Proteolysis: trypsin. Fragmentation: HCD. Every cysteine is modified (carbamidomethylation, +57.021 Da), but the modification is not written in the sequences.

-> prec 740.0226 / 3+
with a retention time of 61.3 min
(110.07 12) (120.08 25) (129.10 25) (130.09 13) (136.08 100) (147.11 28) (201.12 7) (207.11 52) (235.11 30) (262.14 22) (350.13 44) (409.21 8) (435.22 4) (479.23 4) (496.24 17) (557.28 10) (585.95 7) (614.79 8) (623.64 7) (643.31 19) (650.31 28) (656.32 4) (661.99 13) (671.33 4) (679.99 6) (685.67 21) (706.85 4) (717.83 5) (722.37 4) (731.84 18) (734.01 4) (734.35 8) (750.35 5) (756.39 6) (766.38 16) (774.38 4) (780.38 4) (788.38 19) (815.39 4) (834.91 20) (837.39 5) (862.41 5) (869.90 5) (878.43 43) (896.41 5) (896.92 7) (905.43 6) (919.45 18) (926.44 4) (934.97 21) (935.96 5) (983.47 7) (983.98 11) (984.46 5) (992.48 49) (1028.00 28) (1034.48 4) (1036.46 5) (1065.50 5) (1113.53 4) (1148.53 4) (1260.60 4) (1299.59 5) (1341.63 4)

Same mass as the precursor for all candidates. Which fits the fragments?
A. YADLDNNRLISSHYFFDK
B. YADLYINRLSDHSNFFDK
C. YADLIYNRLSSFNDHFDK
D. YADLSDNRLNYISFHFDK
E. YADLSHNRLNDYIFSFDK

E, namely YADLSHNRLNDYIFSFDK.

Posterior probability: 99%
Peak annotations: immonium H 110.07, immonium F 120.08, y1-H2O 129.10, y1-NH3 130.09, immonium Y 136.08, y1 147.11, int LS 201.12, a2 207.11, b2 235.11, y2 262.14, b3 350.13, y3 409.21, b8^2 479.23, y4 496.24, y5 643.31, b11^2 650.31, y16^3 661.99, y17^3 685.67, b12^2 731.84, precursor-H2O^3 734.01, precursor-NH3^3 734.35, y6 756.39, y12^2 766.38, b13^2 788.38, y13^2 834.91, y14-NH3^2 869.90, y14^2 878.43, b15-NH3^2 896.92, b15^2 905.43, y7 919.45, y15-NH3^2 926.44, y15^2 934.97, y16-H2O^2 983.47, y16-NH3^2 983.98, y16^2 992.48, y17^2 1028.00, y8 1034.48, b17^2 1036.46, y9 1148.53, b11 1299.59